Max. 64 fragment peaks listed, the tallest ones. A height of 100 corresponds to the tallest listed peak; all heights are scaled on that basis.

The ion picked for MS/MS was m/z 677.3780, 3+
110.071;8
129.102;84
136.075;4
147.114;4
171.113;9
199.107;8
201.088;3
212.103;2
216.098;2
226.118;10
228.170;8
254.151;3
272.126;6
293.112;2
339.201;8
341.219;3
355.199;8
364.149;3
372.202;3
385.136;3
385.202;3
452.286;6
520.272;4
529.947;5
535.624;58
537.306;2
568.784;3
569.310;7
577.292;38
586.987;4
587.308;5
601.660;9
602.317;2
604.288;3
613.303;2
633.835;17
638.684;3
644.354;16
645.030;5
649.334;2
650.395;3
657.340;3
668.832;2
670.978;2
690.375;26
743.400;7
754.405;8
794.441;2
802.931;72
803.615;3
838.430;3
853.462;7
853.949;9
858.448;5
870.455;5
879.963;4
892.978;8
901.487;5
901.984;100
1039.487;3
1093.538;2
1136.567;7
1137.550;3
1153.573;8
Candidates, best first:
1. VKPTPQLLPPTDRPMSPR (99%)
Modifications: none
Molecular formula: C90H152N26O25S
Mass error: -1.0 ppm
Explained intensity: 57%
Bonds covered: 9 of 17
Organism: Mus musculus
Fragment matches:
743.400,y6
372.202,y6^2
1153.573,y10
577.292,y10^2
633.835,y11^2
690.375,y12^2
754.405,y13^2
802.931,y14^2
853.462,y15^2
569.310,y15^3
901.984,y16^2
601.660,y16^3
644.354,y17^3
228.170,b2
568.784,y10-NH3^2
892.978,y16-H2O^2
171.113,internal-PT-CO
199.107,internal-PT
226.118,internal-PQ
339.201,internal-PQL
385.202,internal-RPM
452.286,internal-PQLL
537.306,internal-PTPQL

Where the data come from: Species in the dataset: Homo sapiens and Mus musculus. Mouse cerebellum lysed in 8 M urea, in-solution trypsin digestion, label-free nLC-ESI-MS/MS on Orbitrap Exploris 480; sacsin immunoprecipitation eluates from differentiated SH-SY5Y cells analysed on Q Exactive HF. Protease for the digest: trypsin. MS/MS fragmentation: HCD.